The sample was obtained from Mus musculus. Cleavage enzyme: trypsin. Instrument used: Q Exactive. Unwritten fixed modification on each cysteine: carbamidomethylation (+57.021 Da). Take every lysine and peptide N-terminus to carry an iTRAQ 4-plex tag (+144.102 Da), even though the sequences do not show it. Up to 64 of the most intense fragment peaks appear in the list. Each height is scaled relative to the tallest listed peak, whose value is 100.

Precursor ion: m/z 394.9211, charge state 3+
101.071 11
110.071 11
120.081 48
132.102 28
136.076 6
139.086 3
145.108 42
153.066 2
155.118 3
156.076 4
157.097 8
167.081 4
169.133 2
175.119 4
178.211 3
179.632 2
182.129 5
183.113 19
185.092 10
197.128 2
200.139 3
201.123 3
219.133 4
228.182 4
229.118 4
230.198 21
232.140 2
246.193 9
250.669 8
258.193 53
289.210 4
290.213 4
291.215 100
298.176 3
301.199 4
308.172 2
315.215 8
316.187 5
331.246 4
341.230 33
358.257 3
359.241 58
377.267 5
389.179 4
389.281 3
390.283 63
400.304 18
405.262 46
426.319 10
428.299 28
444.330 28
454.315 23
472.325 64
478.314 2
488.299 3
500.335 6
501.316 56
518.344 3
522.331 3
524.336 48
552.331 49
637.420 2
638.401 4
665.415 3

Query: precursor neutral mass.
1181.741 Da, which is the difference m/z − 1.00728 multiplied by 3.

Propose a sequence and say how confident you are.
{"LFFLQVK": "very strong"}

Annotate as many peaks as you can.
101.071 imm. Q; 120.081 imm. F; 145.108 whole tag; 230.198 a1; 258.193 b1; 291.215 y1; 377.267 a2; 390.283 y2; 405.262 b2; 500.335 y3-H2O; 501.316 y3-NH3; 518.344 y3; 524.336 a3; 552.331 b3; 637.420 a4; 665.415 b4

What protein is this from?
Moesin (Msn, P26041), residues 101 to 107 (shared; other genes: 3).

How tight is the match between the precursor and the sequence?
The computed m/z is 394.9211; the error is therefore -0.1 ppm.

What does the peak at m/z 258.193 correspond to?
Peak m/z 258.193 -> b1: the first residue (L), charge 1+.